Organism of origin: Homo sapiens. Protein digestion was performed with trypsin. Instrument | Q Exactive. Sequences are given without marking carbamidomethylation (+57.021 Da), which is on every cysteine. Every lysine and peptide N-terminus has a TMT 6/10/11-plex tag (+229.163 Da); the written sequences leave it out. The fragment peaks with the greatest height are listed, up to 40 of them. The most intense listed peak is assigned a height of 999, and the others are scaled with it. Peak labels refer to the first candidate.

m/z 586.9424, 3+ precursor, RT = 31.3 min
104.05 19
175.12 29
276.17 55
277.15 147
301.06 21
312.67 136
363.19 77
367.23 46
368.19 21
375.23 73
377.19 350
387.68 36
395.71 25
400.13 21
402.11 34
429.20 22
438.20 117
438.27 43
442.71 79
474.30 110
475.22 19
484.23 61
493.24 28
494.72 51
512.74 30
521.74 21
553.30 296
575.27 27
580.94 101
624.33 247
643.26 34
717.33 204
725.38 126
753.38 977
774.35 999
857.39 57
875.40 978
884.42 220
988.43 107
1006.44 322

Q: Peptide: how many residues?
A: Peptide length = 13 residues.

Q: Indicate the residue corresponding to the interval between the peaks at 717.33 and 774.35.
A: The residue matching the gap of 57.02 is glycine (G), residue mass 57.02.

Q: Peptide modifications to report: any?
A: Yes. To be listed: phosphorylation on Y9.

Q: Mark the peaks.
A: 175.12 (y1); 276.17 (y2); 375.23 (y3); 474.30 (y4); 717.33 (y5); 774.35 (y6); 387.68 (y6 2+); 875.40 (y7); 438.20 (y7 2+); 1006.44 (y8); 367.23 (b1); 438.27 (b2); 553.30 (b3); 277.15 (b3 2+); 624.33 (b4); 312.67 (b4 2+); 753.38 (b5); 377.19 (b5 2+); 884.42 (b6); 442.71 (b6 2+); 493.24 (b7 2+); 521.74 (b8 2+); 643.26 (b9 2+); 857.39 (y7-H2O); 429.20 (y7-H2O 2+); 988.43 (y8-H2O); 494.72 (y8-H2O 2+); 368.19 (b5-H2O 2+); 484.23 (b7-H2O 2+); 512.74 (b8-H2O 2+); 725.38 (a5); 580.94 (prec-H2O 3+); 301.06 (internal-GY[Phospho]); 400.13 (internal-GY[Phospho]V); 402.11 (internal-TGY[Phospho]); 104.05 (imm. M)

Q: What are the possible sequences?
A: HADAEMTGY[Phospho]VVTR - 99%

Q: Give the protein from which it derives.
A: Mitogen-activated protein kinase 13 (MAPK13, O15264), residues 174 to 186.